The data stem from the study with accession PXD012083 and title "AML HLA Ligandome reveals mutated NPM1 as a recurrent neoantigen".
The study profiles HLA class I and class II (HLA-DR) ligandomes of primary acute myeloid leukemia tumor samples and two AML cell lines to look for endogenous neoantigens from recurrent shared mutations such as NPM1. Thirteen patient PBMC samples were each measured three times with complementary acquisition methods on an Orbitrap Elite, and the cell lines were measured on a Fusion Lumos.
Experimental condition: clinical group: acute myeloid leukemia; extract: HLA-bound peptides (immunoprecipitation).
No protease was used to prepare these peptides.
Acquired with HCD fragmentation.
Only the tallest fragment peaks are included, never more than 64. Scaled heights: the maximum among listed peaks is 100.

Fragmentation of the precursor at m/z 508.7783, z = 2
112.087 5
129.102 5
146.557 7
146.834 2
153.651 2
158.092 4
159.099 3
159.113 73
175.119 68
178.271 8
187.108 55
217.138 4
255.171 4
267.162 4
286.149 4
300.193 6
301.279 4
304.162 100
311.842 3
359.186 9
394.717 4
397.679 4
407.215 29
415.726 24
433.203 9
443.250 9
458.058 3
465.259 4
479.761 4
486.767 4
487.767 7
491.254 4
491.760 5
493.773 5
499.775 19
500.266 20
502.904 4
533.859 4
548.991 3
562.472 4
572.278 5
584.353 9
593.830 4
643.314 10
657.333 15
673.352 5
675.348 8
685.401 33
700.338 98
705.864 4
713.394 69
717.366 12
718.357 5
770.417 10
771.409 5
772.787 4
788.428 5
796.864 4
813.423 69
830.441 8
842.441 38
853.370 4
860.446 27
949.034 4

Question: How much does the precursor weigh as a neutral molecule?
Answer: 1015.542 Da, which is the difference m/z − 1.00728 multiplied by 2.

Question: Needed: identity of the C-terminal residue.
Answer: The residue is arginine (R).

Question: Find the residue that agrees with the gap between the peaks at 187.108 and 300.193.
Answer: Observed difference: 113.085. Matching residue: leucine or isoleucine (L/I). Residue mass: 113.084.

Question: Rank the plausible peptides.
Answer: SVIGAREER (prob. 99%)

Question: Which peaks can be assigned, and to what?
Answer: 112.087 [imm R-NH3], 158.092 [y1-NH3+], 159.113 [a2+], 175.119 [y1+], 187.108 [b2+], 286.149 [y2-H2O+], 300.193 [b3+], 304.162 [y2+], 359.186 [y6++], 407.215 [y7-NH3++], 415.726 [y7++], 433.203 [y3+], 465.259 [y8++], 499.775 [p-H2O++], 500.266 [p-NH3++], 572.278 [y4-NH3+], 584.353 [b6+], 643.314 [y5-NH3+], 685.401 [a7+], 700.338 [y6-NH3+], 713.394 [b7+], 717.366 [y6+], 813.423 [y7-NH3+], 830.441 [y7+], 842.441 [b8+]

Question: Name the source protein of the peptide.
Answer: Cyclin-G-associated kinase (GAK, O14976), residues 1154 to 1162.

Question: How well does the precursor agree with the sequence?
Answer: With a calculated m/z of 508.7778, the error comes to +1.0 ppm.

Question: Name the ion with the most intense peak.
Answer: The m/z 304.162 peak is y2+, meaning the last 2 residues (ER), charge 1+.

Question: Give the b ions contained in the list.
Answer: b2, b3, b6, b7 and b8.